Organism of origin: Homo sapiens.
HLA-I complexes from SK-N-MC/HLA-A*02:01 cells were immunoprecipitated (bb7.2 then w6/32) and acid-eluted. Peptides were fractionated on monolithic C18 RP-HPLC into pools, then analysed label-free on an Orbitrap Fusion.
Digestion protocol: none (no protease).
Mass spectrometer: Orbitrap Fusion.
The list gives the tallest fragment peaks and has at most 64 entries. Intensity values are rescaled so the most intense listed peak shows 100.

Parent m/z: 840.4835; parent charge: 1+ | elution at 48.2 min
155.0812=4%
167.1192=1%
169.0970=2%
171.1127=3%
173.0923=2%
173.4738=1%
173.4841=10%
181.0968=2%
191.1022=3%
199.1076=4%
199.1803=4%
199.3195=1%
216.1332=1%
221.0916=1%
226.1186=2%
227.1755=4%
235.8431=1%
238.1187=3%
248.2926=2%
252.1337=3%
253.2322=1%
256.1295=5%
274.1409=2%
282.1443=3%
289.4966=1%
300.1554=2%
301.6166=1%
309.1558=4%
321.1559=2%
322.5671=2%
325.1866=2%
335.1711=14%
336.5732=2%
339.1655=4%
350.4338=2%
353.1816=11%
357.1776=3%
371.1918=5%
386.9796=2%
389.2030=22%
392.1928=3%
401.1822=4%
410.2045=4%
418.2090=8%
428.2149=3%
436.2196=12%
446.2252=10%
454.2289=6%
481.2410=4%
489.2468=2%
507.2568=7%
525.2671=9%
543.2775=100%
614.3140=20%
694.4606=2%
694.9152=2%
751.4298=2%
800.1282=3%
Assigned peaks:
191.1022 → y(2) +TA
389.2030 → y(4) +PT
446.2252 → y(5) +G
543.2775 → y(6) +P
614.3140 → y(7) +A
227.1755 → b(2) +LI
751.4298 → b(8)
173.0923 → y(2)-H2O
274.1409 → y(3)-H2O
371.1918 → y(4)-H2O
428.2149 → y(5)-H2O
525.2671 → y(6)-H2O
199.1803 → a(2)
155.0812 → int(PG)
169.0970 → int(AP)
171.1127 → int(PT-CO)
181.0968 → int(PT-H2O)
199.1076 → int(PT)
226.1186 → int(APG)
238.1187 → int(GPT-H2O)
252.1337 → int(PGP)
256.1295 → int(GPT)
282.1443 → int(PTT-H2O)
300.1554 → int(PTT)
353.1816 → int(PGPT)
357.1776 → int(GPTT)
454.2289 → int(PGPTT)
Peptide: LIAPGPTTA
Confidence in the match: confident
Not ruled out: none
Molecular formula: C38H65N9O12; Calculated mass: 839.4753 Da; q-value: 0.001; Precursor neutral mass: 839.476 Da; Residues the ladder does not order: P6-T7